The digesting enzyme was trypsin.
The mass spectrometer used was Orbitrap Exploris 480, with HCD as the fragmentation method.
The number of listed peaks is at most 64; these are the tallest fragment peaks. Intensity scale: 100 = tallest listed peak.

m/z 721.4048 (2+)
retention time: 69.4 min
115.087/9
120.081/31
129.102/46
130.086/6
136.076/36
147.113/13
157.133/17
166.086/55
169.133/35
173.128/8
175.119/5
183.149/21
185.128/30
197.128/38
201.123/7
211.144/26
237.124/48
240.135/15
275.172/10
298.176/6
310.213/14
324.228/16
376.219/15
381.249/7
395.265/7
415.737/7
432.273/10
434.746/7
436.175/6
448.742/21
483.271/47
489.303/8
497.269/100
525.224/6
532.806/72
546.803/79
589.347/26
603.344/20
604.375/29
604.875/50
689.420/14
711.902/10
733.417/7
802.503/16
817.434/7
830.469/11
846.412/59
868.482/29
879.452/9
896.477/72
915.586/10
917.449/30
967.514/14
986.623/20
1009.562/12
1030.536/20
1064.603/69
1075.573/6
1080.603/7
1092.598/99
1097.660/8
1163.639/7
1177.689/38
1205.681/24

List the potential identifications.
KFRPFGYPVIAF
Posterior probability: 0.99

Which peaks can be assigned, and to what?
- 166.086: y1
- 237.124: y2
- 432.273: b3
- 733.417: b6
- 896.477: b7
- 448.742: b7^2
- 497.269: b8^2
- 1092.598: b9
- 546.803: b9^2
- 1205.681: b10
- 603.344: b10^2
- 879.452: b7-NH3
- 1075.573: b9-NH3
- 868.482: a7
- 1064.603: a9
- 1177.689: a10
- 310.213: internal PVI
- 381.249: internal PVIA
- 120.081: immonium F
- 136.076: immonium Y

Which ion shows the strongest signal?
That's b8^2 at m/z 497.269, in other words the first 8 residues (KFRPFGYP), charge 2+.

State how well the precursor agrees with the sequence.
From the calculated m/z, 721.4032, an error of +2.3 ppm follows.

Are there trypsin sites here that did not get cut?
Total missed: 1 (after K1).

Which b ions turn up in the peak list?
b3, b6, b7, b8, b9 and b10.